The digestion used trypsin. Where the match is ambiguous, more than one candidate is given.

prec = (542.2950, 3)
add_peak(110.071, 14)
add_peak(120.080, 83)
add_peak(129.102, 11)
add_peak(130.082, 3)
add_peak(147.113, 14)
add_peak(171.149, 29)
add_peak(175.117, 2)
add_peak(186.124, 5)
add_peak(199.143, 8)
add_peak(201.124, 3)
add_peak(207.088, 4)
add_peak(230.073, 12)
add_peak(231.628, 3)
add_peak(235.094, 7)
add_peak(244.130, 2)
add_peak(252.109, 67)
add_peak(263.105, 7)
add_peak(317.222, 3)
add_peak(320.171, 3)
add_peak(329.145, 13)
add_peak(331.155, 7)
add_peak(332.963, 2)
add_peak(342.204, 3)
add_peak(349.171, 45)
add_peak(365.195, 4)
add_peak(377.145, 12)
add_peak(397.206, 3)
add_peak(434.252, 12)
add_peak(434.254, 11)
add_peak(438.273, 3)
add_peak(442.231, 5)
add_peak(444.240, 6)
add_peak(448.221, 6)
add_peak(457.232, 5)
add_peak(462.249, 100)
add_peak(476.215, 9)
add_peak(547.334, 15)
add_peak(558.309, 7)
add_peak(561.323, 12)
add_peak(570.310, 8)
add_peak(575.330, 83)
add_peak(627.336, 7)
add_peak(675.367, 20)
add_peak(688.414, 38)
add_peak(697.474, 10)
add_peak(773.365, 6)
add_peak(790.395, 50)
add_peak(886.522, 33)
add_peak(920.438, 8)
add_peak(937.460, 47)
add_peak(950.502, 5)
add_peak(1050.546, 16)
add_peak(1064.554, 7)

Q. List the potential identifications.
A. {"HNPLILFDNVISDK": "99%"}

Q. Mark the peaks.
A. 462.249 [b4]; 120.080 [immonium F]; 575.330 [b5]; 252.109 [b2]; 790.395 [y7]; 937.460 [y8]; 349.171 [y3]; 688.414 [b6]; 675.367 [y6]; 1050.546 [y9]; 547.334 [a5]; 110.071 [immonium H]; 147.113 [y1]; 329.145 [internal-DNV]; 561.323 [y5]; 377.145 [internal-FDN]; 434.252 [a4]; 129.102 [y1-H2O]; 476.215 [internal-FDNV]; 920.438 [y8-NH3]; 263.105 [internal-FD]; 331.155 [b3-H2O]; 1064.554 [b9]; 444.240 [b4-H2O]; 773.365 [y7-NH3]; 950.502 [b8]; 442.231 [internal-DNVI]; 438.273 [internal-NPLI]; 231.628 [b4++]; 201.124 [internal-IS]; 244.130 [y2-H2O]

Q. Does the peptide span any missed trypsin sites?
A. There are none.

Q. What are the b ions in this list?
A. b2, b4, b5, b6, b8 and b9.

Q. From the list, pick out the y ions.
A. y1, y3, y5, y6, y7, y8 and y9.

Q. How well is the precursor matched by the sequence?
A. By calculation the m/z is 542.2946, which means an error of +0.7 ppm.